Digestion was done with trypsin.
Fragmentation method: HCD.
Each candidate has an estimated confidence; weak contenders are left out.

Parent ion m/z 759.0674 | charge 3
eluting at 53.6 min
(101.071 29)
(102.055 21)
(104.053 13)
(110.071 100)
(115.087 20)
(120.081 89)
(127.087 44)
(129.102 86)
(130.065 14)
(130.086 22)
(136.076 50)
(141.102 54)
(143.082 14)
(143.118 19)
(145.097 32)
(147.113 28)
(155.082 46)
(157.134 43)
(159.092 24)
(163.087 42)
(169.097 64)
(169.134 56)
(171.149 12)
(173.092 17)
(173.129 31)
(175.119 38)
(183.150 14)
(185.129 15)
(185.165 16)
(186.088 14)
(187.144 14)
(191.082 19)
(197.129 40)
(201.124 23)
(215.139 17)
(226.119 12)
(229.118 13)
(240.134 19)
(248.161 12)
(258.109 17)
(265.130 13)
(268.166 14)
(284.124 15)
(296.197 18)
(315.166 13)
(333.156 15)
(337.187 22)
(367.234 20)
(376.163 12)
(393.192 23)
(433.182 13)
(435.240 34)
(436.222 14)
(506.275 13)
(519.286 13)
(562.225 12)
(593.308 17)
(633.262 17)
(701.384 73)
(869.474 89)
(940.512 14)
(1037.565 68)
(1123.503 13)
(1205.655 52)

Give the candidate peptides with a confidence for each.
(carb)-FGQGEAAPVVAPAPAPAPEVQTK (0.90)

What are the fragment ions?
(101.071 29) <imm(Q)>
(102.055 21) <imm(E)>
(104.053 13) <?>
(110.071 100) <?>
(115.087 20) <?>
(120.081 89) <imm(F)>
(127.087 44) <?>
(129.102 86) <y1-H2O>
(130.065 14) <?>
(130.086 22) <y1-NH3>
(136.076 50) <?>
(141.102 54) <?>
(143.082 14) <?>
(143.118 19) <?>
(145.097 32) <?>
(147.113 28) <y1>
(155.082 46) <?>
(157.134 43) <?>
(159.092 24) <?>
(163.087 42) <a1>
(169.097 64) <?>
(169.134 56) <?>
(171.149 12) <?>
(173.092 17) <?>
(173.129 31) <?>
(175.119 38) <?>
(183.150 14) <?>
(185.129 15) <?>
(185.165 16) <?>
(186.088 14) <?>
(187.144 14) <?>
(191.082 19) <b1>
(197.129 40) <?>
(201.124 23) <?>
(215.139 17) <?>
(226.119 12) <?>
(229.118 13) <?>
(240.134 19) <internal-AAP>
(248.161 12) <y2>
(258.109 17) <internal-GEA>
(265.130 13) <?>
(268.166 14) <internal-APV>
(284.124 15) <?>
(296.197 18) <internal-PVV>
(315.166 13) <?>
(333.156 15) <?>
(337.187 22) <internal-APAP>
(367.234 20) <internal-APVV>
(376.163 12) <b3>
(393.192 23) <?>
(433.182 13) <b4>
(435.240 34) <y8++>
(436.222 14) <?>
(506.275 13) <?>
(519.286 13) <y10++>
(562.225 12) <b5>
(593.308 17) <?>
(633.262 17) <b6>
(701.384 73) <y6>
(869.474 89) <y8>
(940.512 14) <y9>
(1037.565 68) <y10>
(1123.503 13) <?>
(1205.655 52) <y12>

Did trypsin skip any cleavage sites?
None present.

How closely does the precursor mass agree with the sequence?
The m/z should be 759.0621 in theory, so the error is +7.0 ppm.